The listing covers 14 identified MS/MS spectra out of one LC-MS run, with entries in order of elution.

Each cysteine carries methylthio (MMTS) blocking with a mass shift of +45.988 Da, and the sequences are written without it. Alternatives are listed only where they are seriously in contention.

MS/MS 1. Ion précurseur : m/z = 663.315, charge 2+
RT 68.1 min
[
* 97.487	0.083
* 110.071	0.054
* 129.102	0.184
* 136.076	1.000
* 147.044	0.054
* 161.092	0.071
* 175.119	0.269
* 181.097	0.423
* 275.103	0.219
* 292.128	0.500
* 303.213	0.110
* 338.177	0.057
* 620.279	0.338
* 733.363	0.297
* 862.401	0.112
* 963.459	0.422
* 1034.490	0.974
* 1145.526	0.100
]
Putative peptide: YQATELGEQMR - high
Assigned peaks:
Y immonium 136.08
y9 1034.49
b2 292.13
y8 963.46
y5 620.28
y6 733.36
y1 175.12
b2-17 275.10
y7 862.40
y10-17 1145.53

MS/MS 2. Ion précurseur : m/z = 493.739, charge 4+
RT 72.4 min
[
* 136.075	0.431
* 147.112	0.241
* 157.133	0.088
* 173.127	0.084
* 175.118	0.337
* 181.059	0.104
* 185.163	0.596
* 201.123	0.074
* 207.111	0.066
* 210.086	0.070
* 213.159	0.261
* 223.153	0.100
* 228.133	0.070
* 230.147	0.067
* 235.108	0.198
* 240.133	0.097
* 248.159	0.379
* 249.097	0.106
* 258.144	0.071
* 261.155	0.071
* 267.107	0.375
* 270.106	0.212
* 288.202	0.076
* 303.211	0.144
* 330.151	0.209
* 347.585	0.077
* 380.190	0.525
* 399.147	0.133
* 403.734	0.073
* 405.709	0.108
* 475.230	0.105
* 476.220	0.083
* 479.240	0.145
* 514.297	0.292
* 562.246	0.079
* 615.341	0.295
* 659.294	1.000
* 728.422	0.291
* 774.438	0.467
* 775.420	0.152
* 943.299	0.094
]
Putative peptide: HEKDTNIFQTVPGDENK - fairly high
Assigned peaks:
y6 659.29
b2 267.11
y1 147.11
internal PGD 270.11
y6^2+ 330.15
internal PGDE 399.15
b2-18 249.10
y5 562.25
y2 261.16

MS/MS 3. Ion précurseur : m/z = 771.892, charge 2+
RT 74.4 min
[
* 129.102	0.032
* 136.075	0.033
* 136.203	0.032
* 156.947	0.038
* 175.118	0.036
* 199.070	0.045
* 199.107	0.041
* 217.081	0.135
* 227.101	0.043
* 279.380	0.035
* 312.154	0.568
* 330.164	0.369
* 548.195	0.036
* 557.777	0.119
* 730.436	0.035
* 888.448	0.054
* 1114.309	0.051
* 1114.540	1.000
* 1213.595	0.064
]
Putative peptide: DTIVPEEQTNQLR - fairly high
Assigned peaks:
y9 1114.54
b3-18 312.15
b3 330.16
b2 217.08
y9^2+ 557.78
y7 888.45
b2-18 199.07
internal PE 227.10
internal PE-28 199.11
y1 175.12

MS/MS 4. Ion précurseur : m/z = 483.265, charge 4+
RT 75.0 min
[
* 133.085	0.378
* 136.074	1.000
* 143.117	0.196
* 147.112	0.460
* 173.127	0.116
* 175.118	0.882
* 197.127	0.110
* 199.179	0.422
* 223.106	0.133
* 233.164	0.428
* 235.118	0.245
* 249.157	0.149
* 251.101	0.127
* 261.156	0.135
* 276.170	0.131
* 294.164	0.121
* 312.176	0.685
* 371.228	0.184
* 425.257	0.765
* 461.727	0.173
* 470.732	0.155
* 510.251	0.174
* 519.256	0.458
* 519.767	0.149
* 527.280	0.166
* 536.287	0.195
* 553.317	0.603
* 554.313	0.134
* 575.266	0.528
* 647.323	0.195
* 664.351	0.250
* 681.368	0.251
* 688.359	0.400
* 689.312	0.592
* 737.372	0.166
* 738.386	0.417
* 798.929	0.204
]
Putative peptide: VPHDIRPGYTLQQLHR - fairly high
Assigned peaks:
Y immonium 136.07
y1 175.12
y3 425.26
y2 312.18
y4 553.32
y5 681.37
y5-17 664.35
internal PH 235.12
y13^2+ 798.93
y4-17 536.29
y2-18 294.16
b2 197.13

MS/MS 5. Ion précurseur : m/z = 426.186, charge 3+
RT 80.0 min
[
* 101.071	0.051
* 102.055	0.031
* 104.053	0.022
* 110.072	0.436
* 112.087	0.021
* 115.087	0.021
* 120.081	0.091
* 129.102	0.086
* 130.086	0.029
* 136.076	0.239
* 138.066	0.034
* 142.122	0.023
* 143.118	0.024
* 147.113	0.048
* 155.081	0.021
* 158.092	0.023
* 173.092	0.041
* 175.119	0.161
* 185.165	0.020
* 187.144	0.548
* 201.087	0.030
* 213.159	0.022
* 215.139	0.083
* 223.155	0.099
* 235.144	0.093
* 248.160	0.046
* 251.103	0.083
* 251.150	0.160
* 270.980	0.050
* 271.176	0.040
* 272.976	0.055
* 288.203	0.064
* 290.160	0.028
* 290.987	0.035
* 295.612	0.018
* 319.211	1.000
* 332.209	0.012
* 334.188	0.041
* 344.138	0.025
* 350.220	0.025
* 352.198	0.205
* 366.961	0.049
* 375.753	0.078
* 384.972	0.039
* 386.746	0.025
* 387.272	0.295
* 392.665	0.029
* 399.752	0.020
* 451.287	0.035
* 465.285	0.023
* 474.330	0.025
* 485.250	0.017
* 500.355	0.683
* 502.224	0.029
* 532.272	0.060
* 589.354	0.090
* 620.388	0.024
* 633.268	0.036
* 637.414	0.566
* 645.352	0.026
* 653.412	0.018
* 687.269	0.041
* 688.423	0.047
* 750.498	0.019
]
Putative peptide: DYLTPPHECR - fairly high
Assigned peaks:
H immonium 110.07
Y immonium 136.08
y1 175.12
a2 251.10
y5 687.27
E immonium 102.06
y6^2+ 392.67
y5^2+ 344.14
y1-17 158.09
R-17 immonium 112.09
y4^2+ 295.61

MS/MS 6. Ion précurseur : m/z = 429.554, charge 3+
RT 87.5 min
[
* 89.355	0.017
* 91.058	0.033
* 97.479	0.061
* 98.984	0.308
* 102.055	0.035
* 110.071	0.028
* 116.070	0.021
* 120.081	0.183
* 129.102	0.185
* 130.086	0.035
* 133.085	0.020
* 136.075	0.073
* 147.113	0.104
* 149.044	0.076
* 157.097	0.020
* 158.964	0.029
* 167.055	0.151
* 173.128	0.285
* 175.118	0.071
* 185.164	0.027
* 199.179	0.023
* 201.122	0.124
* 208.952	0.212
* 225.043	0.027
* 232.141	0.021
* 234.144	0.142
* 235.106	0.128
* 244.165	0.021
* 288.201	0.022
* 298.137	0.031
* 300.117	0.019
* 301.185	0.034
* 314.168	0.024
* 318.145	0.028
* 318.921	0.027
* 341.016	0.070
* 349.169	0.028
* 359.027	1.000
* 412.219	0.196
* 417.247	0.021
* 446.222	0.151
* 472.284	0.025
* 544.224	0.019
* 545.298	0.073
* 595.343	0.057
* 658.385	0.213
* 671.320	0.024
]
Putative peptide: VVDLEDAVPDSK - fairly high
Assigned peaks:
y1-18 129.10
y4 446.22
y2 234.14
y1 147.11
y5 545.30
E immonium 102.06
y1-17 130.09
y3 349.17
b3 314.17
b6 671.32

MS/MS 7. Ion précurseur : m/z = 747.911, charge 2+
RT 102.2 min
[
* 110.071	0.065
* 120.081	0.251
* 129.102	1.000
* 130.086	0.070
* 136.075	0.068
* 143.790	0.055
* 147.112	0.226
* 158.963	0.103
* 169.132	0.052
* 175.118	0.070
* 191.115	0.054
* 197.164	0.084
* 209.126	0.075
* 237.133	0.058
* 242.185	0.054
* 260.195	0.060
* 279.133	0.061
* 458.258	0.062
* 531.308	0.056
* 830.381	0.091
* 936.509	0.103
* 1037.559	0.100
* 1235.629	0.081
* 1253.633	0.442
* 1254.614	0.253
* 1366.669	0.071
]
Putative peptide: KITDTSSLQNFIK - fairly high
Assigned peaks:
y1-18 129.10
y11 1253.63
F immonium 120.08
y1 147.11
y8 936.51
y9 1037.56
b11 1235.63
y1-17 130.09
b4 458.26
y2 260.20
b2 242.19

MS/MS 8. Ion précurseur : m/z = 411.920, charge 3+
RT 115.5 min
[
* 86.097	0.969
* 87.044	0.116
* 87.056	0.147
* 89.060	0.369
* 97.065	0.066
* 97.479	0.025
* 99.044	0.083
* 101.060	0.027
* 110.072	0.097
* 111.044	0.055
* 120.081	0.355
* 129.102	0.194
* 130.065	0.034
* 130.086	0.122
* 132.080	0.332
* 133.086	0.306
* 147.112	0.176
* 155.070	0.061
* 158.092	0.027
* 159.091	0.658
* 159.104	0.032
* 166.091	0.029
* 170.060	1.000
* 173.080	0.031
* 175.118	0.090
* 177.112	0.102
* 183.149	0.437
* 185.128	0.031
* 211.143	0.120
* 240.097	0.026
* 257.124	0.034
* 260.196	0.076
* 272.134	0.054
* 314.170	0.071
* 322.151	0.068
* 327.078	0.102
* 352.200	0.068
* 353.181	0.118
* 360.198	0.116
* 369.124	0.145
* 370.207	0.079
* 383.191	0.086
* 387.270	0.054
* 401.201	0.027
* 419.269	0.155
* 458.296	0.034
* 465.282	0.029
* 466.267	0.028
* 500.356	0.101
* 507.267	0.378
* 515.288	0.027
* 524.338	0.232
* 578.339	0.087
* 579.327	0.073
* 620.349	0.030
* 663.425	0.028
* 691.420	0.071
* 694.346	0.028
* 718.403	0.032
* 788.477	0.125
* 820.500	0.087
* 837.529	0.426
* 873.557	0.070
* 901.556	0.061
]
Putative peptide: WPLPRPINLK - fairly high
Assigned peaks:
L/I immonium 86.10
W immonium 159.09
y7 837.53
y9^2+ 524.34
y1-18 129.10
y1 147.11
y7^2+ 419.27
N immonium 87.06
y1-17 130.09
internal PRPIN 578.34
y7-17 820.50
y2 260.20
internal PRPINL 691.42
Further peaks fit a co-eluting peptide: LAELSPIFANR/3 at m/z 410.90, with y1 175.12, b2 185.13, b3 314.17, y3 360.20, y4 507.27, y5 620.35

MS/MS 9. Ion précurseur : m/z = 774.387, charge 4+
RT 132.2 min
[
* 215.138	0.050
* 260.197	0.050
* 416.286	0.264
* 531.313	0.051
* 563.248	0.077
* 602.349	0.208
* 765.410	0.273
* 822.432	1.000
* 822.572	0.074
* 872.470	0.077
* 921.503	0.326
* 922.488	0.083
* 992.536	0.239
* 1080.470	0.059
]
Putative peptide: GAKPAECTYLEAHKDTDLLAVGYADGVIK - fairly high
Assigned peaks:
y8 822.43
y9 921.50
y7 765.41
y4 416.29
y10 992.54
y6 602.35
b10 1080.47
y5 531.31
y2 260.20

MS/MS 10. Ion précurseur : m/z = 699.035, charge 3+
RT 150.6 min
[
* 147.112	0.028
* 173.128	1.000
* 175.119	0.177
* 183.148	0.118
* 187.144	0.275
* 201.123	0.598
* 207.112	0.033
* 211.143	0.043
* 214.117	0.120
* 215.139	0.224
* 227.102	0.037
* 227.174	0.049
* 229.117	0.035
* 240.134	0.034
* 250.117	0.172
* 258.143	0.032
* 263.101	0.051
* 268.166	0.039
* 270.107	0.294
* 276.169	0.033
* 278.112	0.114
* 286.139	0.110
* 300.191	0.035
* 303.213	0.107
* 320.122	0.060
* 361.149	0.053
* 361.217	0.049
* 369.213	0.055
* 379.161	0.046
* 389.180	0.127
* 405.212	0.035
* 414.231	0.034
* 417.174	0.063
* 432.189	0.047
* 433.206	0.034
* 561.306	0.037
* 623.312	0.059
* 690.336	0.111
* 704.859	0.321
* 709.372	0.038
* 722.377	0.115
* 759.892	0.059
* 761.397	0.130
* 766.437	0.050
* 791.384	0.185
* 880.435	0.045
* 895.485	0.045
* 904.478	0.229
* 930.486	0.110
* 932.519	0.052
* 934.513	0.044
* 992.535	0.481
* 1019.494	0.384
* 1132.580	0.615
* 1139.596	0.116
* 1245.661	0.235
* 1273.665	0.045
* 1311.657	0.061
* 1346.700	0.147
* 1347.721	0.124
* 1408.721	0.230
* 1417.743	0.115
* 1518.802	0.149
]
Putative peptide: SLVNYTATILDLTEEEKR - high
Assigned peaks:
a2 173.13
y9 1132.58
b2 201.12
y8 1019.49
internal TI-28 187.14
y10 1245.66
y7 904.48
internal TI 215.14
y6 791.38
y1 175.12
internal NY-28 250.12
y13 1518.80
y11 1346.70
internal VN 214.12
y12 1417.74
internal NY 278.11
y5 690.34
y2 303.21
y13^2+ 759.89
internal NYT-18 361.15
internal IL 227.17
internal NYT 379.16
y12^2+ 709.37
y4 561.31
b3 300.19
internal LD 229.12
internal EK-18 240.13
b4 414.23
internal EK 258.14
Further peaks fit a co-eluting peptide: SGFDGLLPGDFPESGSIFKK/3 at m/z 700.02, with y1 147.11, y7 766.44, y8 895.49, y9 992.54, y10 1139.60, y12 1311.66

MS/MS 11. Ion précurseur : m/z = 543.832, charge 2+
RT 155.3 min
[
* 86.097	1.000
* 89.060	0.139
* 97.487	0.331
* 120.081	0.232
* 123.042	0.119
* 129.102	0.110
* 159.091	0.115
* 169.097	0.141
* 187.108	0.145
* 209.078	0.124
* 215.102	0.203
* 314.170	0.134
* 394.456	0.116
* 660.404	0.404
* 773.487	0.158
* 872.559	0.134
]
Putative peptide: VDVLLTWLK - fairly high
Assigned peaks:
L/I immonium 86.10
y5 660.40
b2 215.10
y6 773.49
a2 187.11
b3 314.17
y7 872.56
W immonium 159.09
y1-18 129.10

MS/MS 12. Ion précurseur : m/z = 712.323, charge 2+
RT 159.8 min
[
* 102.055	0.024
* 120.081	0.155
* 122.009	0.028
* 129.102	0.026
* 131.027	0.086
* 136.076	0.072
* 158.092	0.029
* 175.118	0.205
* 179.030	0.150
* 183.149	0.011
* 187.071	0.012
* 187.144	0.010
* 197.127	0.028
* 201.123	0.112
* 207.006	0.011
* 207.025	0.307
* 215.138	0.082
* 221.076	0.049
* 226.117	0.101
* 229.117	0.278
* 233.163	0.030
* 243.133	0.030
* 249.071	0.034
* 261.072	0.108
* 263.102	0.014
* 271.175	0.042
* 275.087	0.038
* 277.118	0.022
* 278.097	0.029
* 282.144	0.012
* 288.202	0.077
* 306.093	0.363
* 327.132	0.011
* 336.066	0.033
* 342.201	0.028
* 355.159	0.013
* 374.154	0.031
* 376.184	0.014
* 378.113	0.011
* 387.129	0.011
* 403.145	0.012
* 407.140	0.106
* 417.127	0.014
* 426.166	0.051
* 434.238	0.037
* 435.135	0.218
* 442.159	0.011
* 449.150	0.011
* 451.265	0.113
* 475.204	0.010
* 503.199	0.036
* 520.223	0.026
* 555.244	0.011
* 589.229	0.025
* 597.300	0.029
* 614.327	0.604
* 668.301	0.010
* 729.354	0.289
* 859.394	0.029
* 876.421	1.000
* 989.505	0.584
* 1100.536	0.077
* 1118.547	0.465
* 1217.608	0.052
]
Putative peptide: GCVEIFDYYLR - high
Assigned peaks:
y6 876.42
y4 614.33
y7 989.51
y8 1118.55
b3 306.09
b2 207.03
y5 729.35
internal VE 229.12
b4 435.14
y1 175.12
F immonium 120.08
a2 179.03
y3 451.27
internal VE-28 201.12
a4 407.14
internal EI-28 215.14
y2 288.20
y8-18 1100.54
Y immonium 136.08
y9 1217.61
internal FDY 426.17
internal CV-28 221.08
y2-17 271.18
y3-17 434.24
internal CV 249.07
internal EI 243.13
y6-17 859.39
y1-17 158.09
a3 278.10
y4-17 597.30
internal VEI 342.20
internal FDYY 589.23
E immonium 102.06
internal FD 263.10
internal IFD 376.18
b4-18 417.13
internal CVE 378.11
internal DYY 442.16
internal DYYL 555.24
internal YY 327.13

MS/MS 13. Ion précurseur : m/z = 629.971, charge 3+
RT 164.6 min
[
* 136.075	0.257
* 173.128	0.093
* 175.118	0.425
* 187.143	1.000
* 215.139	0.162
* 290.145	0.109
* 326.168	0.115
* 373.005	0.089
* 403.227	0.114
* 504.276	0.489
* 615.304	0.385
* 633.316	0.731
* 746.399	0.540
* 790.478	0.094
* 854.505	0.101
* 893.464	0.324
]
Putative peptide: SKGPLDCFTFLETIDR - fairly high
Assigned peaks:
internal TI-28 187.14
y5 633.32
y6 746.40
y4 504.28
y1 175.12
y5-18 615.30
y7 893.46
internal TI 215.14
internal PLD 326.17
y3 403.23
y2 290.15

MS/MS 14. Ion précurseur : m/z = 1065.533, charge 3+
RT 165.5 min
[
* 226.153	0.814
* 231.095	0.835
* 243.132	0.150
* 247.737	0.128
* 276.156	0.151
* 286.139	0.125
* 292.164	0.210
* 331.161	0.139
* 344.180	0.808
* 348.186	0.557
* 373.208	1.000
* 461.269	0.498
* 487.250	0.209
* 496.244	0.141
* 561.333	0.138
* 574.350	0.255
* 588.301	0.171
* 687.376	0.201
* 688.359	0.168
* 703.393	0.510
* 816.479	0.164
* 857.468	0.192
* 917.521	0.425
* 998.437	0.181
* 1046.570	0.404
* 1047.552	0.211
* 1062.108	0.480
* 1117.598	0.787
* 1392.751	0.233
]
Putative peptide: TELIESEQFFKDTYAFQAETIELLNSK - fairly high
Assigned peaks:
b2 231.10
b3 344.18
y10 1117.60
y3 348.19
y6 703.39
y4 461.27
y8 917.52
y9 1046.57
y5 574.35
y12 1392.75
y12-17^2+ 688.36
y7 816.48
internal EL 243.13
y3-17 331.16

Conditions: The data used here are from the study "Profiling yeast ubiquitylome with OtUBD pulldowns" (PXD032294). Sampled organism(s): Saccharomyces cerevisiae. Conditions of this sample: material: whole cell lysate, affinity pulldown eluate; medium: YPD; time: mid-exponential phase. The sample was digested using trypsin. Data were collected on Q Exactive.